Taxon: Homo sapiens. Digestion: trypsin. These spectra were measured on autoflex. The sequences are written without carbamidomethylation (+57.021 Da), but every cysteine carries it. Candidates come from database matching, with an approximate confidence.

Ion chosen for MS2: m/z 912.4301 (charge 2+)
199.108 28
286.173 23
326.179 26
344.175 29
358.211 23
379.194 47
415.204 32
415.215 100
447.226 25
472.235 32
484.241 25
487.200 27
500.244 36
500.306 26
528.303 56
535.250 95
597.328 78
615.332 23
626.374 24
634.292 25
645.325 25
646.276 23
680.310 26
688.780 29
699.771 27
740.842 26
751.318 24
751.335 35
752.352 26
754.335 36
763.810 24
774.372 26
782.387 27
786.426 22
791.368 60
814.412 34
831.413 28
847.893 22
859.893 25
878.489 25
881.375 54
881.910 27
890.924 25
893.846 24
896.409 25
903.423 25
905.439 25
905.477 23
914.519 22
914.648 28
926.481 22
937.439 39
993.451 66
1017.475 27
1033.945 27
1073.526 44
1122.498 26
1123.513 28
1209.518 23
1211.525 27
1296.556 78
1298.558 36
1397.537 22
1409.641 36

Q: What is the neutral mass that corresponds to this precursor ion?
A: (m/z − 1.00728) × 2 = 1822.846 Da.

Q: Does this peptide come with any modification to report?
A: No modification to report.

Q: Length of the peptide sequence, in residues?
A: The peptide is 16 residues long.

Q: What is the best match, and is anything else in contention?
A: {"EITALSSEIESEQEMK": "high, 99%"}

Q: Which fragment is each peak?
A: 286.173: int(ITA) | 415.215: b4 | 500.306: a5 | 528.303: b5 | 535.250: y4 | 597.328: b6-H2O | 615.332: b6 | 646.276: y5-H2O | 740.842: y13^2 | 751.335: y6 | 791.368: y14^2 | 831.413: b8 | 903.423: precursor-H2O^2 | 926.481: b9-H2O | 993.451: y8 | 1073.526: b10 | 1122.498: y9 | 1209.518: y10 | 1296.556: y11 | 1409.641: y12

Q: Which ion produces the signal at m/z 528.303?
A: The annotation at m/z 528.303 is b5, which stands for the first 5 residues (EITAL), charge 1+.

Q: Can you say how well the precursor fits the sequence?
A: The error is -2.7 ppm, given a calculated m/z of 912.4326.